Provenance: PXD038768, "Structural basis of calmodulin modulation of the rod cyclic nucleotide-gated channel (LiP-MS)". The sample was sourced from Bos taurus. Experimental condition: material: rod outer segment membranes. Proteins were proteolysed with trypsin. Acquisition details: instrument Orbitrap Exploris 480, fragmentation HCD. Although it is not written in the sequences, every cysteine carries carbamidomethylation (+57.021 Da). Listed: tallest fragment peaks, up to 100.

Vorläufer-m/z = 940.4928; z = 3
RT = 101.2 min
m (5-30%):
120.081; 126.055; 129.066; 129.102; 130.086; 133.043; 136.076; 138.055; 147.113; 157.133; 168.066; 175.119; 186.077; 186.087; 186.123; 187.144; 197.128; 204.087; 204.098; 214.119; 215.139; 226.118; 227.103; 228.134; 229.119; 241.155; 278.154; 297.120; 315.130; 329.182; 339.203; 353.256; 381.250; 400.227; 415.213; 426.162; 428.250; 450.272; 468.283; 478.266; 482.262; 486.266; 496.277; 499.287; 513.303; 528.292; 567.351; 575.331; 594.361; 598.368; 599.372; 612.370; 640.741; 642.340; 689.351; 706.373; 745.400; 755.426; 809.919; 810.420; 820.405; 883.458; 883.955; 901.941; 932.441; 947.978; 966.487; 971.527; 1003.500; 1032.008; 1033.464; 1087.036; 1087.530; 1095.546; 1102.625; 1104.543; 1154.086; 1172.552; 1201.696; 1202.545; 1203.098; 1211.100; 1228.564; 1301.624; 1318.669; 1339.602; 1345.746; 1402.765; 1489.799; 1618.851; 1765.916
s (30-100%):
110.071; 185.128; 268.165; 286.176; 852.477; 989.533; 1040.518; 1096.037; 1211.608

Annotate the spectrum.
{"y1 +K": 147.113, "y2 +M": 278.154, "y3 +H": 415.213, "y4 +L": 528.292, "y5 +N": 642.340, "y6 +L": 755.426, "y7 +P": 852.477, "y8 +H": 989.533, "y9 +I": 1102.625, "y10 +V": 1201.696, "y12 +GS": 1345.746, "y13 +G": 1402.765, "y14 +S": 1489.799, "y14^2": 745.400, "y15 +E": 1618.851, "y15^2": 809.919, "y16 +F": 1765.916, "y16^2": 883.458, "y17^2 +E": 947.978, "y19^2 +GQ": 1040.518, "y20^2 +Q": 1104.543, "y21^2 +V": 1154.086, "y22^2 +N": 1211.100, "b2 +LA": 185.128, "b3 +T": 286.176, "b5 +LN": 513.303, "b6 +V": 612.370, "y1-18": 129.102, "y1-17": 130.086, "y18-17^2": 1003.500, "y19-17^2": 1032.008, "y20-18^2": 1095.546, "y20-17^2": 1096.037, "b3-18": 268.165, "b4-18": 381.250, "b5-17": 496.277, "b6-18": 594.361, "a2": 157.133, "int(QG)": 186.087, "int(NV-28)": 186.123, "int(TL-28)": 187.144, "int(TL-18)": 197.128, "int(NV)": 214.119, "int(TL)": 215.139, "int(LN)": 228.134, "int(GQE-18)": 297.120, "int(GQE)": 315.130, "int(TLN)": 329.182, "int(TLNV)": 428.250, "int(PLNLH)": 575.331, "int(PLNLHM)": 706.373, "imm. H": 110.071, "imm. F": 120.081, "y15^2 13C": 810.420, "y16^2 13C": 883.955, "y22^2 13C": 1211.608}

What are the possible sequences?
LATLNVQGQEFESGGSVIHPLNLHMK
Probability: 0.99

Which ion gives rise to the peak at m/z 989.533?
At m/z 989.533: y8, corresponding to the last 8 residues (HPLNLHMK), charge 1+.